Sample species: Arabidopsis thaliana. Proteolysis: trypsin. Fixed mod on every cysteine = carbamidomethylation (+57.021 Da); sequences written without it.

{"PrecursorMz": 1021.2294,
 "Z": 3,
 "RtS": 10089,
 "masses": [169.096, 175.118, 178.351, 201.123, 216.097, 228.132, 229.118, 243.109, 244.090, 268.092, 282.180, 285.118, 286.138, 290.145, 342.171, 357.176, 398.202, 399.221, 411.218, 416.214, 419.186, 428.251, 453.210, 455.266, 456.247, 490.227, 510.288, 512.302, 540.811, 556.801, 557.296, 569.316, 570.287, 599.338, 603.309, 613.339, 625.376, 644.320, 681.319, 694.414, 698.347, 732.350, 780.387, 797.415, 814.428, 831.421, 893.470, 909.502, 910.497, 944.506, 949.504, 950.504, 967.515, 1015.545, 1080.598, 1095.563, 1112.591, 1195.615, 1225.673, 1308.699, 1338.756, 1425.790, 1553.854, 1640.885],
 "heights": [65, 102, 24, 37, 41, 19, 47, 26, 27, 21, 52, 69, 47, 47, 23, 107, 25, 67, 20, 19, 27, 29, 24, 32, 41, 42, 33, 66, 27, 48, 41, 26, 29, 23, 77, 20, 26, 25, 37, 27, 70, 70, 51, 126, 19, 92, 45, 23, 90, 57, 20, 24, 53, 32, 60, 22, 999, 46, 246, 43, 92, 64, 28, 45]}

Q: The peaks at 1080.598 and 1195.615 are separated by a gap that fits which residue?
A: For a gap of 115.017, the match is aspartate (D), with residue mass 115.027.

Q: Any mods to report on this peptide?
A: None to report.

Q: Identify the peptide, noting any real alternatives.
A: LDQVNQVIGIDLLSQSLLPAIVELAEDR
Confidence: secure, 99%

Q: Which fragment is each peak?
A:
- int PA, 169.096
- y1, 175.118
- a2, 201.123
- int SQ, 216.097
- int QV, 228.132
- b2, 229.118
- int NQ, 243.109
- int DQ, 244.090
- int LPA, 282.180
- int GID, 286.138
- y2, 290.145
- b3, 357.176
- int IGID, 399.221
- y7 2+, 416.214
- y3, 419.186
- a4, 428.251
- b4, 456.247
- y4, 490.227
- int PAIVE, 510.288
- y10 2+, 556.801
- b5, 570.287
- y5, 603.309
- y11 2+, 613.339
- b6-NH3, 681.319
- b6, 698.347
- y6, 732.350
- b7-NH3, 780.387
- b7, 797.415
- y7, 831.421
- b8-NH3, 893.470
- b8, 910.497
- y8, 944.506
- b9-H2O, 949.504
- b9-NH3, 950.504
- b9, 967.515
- y9, 1015.545
- b10, 1080.598
- y10-NH3, 1095.563
- y10, 1112.591
- b11, 1195.615
- y11, 1225.673
- b12, 1308.699
- y12, 1338.756
- y13, 1425.790
- y14, 1553.854
- y15, 1640.885

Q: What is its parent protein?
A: Serine/threonine-protein phosphatase 2A 65 kDa regulatory subunit A alpha isoform (PP2AA1, Q38845), residues 382 to 409 (shared; other genes: 6).